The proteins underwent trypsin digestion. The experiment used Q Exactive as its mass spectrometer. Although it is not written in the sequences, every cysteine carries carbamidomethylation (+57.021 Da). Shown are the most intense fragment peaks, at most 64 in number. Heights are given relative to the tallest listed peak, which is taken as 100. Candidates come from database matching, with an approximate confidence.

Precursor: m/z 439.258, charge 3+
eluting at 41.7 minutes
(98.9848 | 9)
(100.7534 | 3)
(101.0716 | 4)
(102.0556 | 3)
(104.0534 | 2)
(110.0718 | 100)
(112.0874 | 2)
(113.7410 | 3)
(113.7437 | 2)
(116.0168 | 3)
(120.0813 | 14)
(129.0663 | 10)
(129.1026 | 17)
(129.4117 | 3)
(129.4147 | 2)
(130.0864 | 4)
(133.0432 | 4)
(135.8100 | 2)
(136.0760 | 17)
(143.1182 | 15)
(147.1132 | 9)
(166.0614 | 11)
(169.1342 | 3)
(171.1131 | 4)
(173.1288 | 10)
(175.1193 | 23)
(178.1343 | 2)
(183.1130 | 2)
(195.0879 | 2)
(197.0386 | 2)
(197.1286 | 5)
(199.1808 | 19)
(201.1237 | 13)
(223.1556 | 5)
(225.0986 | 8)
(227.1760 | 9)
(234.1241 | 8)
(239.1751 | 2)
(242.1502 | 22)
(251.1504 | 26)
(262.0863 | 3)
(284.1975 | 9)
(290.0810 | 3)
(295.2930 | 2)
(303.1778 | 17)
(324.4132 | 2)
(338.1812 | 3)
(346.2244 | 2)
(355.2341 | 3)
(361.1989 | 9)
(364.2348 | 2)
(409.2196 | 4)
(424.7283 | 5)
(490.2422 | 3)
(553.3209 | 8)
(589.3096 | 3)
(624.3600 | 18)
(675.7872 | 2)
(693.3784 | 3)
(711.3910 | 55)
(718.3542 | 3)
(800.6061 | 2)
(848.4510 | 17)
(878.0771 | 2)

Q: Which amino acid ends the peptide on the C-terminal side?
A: R, that is, arginine.

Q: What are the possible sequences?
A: AGILLHSAIHGAR (confidence 0.99)

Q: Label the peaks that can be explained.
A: 175.1193 y1, 303.1778 y3, 553.3209 y5, 624.3600 y6, 711.3910 y7, 848.4510 y8, 424.7283 y8^2, 129.0663 b2, 242.1502 b3, 355.2341 b4, 693.3784 y7-H2O, 101.0716 a2, 143.1182 int. GI-CO, 171.1131 int. GI, 195.0879 int. HG, 199.1808 int. IL-CO, 223.1556 int. LH-CO, 225.0986 int. HS, 227.1760 int. IL, 251.1504 int. LH, 284.1975 int. GIL, 338.1812 int. LHS, 364.2348 int. LLH, 409.2196 int. LHSA, 110.0718 H immonium, 112.0874 R-NH3 immonium

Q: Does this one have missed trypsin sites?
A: Zero missed sites.

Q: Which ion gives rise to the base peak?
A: m/z 110.0718 is assigned as H immonium, that is, the immonium ion of histidine.

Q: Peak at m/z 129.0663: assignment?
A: What appears at m/z 129.0663 is b2, namely the first 2 residues (AG), charge 1+.

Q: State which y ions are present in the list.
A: y1, y3, y5, y6, y7 and y8.